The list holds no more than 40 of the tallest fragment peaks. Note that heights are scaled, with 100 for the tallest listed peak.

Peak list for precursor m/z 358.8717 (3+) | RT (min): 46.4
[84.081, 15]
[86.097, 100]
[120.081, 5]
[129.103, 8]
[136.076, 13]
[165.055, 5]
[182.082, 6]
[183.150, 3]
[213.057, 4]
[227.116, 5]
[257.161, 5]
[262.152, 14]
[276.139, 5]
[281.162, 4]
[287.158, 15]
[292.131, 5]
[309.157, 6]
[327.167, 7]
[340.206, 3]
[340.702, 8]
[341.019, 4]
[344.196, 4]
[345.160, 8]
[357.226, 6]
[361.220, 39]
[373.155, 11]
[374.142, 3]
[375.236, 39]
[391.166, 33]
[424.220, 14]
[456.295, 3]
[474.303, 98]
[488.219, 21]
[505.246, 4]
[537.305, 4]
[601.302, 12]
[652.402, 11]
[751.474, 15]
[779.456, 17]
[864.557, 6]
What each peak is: 361.220 -> y3 +SRV, 474.303 -> y4 +I, 276.139 -> b2 +KM(ox), 391.166 -> b3 +D, 488.219 -> b4 +P, 601.302 -> b5 +I, 257.161 -> y2-NH3, 344.196 -> y3-NH3, 456.295 -> y4-H2O, 327.167 -> b3-CH4SO, 373.155 -> b3-H2O, 374.142 -> b3-NH3, 424.220 -> b4-CH4SO, 537.305 -> b5-CH4SO, 357.226 -> int. ISR, 84.081 -> imm K-NH3, 86.097 -> imm L/I
Possible peptides:
* KM(ox)DPIISRV 99%
Mods: oxidation on M2 | Calculated mass: 1073.5903 Da | Mass error: +2.7 ppm | Explained intensity: 65% | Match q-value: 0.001 | Organism: Homo sapiens | Neutral mass: 1073.593 Da | Order not shown by the fragments: K1-M2, S7-V9

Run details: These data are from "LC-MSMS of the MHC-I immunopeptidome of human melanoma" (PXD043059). Sampled organism(s): Homo sapiens. Experimental condition: extract: MHC class I immunoprecipitated peptides. Protease: none. The experiment used orbitrap as its mass spectrometer.